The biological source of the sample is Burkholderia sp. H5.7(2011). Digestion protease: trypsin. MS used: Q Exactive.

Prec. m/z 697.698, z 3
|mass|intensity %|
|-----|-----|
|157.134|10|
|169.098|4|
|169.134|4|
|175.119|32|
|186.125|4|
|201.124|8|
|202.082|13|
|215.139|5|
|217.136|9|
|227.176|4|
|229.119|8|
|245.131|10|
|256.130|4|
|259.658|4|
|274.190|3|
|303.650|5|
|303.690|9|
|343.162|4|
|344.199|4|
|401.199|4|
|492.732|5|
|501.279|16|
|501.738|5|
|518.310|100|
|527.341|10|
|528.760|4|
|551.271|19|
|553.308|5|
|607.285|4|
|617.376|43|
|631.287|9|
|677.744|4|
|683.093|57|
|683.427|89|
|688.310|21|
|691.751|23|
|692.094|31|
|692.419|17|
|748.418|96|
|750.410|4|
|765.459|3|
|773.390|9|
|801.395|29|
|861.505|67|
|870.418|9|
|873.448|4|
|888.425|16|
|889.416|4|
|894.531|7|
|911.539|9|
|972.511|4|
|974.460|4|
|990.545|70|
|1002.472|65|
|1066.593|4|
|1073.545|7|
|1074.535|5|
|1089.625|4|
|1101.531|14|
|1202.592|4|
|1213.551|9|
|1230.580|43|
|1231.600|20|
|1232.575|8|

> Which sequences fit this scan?
VRDEMGLSNVEIMVPFVR (0.99)

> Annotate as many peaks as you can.
175.12  y1+
274.19  y2+
518.31  y4+
259.66  y4++
617.38  y5+
748.42  y6+
861.51  y7+
990.55  y8+
631.29  b5+
688.31  b6+
801.40  b7+
401.20  b7++
888.43  b8+
1002.47  b9+
501.74  b9++
1101.53  b10+
551.27  b10++
1230.58  b11+
501.28  y4-NH3+
870.42  b8-H2O+
492.73  b9-H2O++
1213.55  b11-NH3+
607.29  b11-NH3++
1073.55  a10+
1202.59  a11+
201.12  LS internal
202.08  SN internal
217.14  IM-CO internal
229.12  VE internal
245.13  IM internal
343.16  NVE internal
344.20  IMV internal

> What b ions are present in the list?
b5, b6, b7, b8, b9, b10 and b11.

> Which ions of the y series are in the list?
y1, y2, y4, y5, y6, y7 and y8.